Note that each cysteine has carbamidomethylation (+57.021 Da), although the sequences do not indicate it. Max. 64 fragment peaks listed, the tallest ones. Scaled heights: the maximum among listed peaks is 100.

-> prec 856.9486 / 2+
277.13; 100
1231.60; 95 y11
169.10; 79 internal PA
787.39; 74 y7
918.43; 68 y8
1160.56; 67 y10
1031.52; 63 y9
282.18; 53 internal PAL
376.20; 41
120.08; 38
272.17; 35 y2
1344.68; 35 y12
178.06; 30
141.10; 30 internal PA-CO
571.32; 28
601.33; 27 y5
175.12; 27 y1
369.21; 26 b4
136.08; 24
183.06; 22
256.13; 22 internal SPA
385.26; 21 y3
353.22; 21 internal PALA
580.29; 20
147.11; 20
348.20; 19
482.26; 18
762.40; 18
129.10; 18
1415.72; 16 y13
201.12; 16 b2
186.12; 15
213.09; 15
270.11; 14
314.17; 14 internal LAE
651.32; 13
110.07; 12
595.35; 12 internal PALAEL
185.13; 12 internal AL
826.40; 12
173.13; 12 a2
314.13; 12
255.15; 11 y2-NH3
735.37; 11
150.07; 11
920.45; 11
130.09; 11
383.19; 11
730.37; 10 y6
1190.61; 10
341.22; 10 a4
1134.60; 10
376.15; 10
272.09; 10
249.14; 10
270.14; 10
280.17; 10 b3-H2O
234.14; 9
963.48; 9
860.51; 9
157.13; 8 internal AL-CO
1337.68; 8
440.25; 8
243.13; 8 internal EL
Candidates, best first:
- LSPALAELMGESELPR, 0.99
PTMs: none; Elemental formula: C74H125N19O25S; Monoisotopic mass: 1711.8815 Da; Precursor mass error: +0.7 ppm; Explained intensity: 58%; Bond coverage: 13 of 15; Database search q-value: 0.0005; Residues whose order the peaks leave open: L1-S2, S12-E13

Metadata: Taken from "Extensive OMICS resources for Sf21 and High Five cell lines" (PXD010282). Species in the dataset: Spodoptera frugiperda and Trichoplusia ni. Recorded for this sample: strain: Sf21; material: cells; extract: tryptic peptides, high pH reversed-phase prefractionated; method: MaxQuant Andromeda peak list, HCD FTMS. Proteins were digested with trypsin. Fragment m/z values are singly charged equivalents where a charge could be assigned, and as recorded otherwise.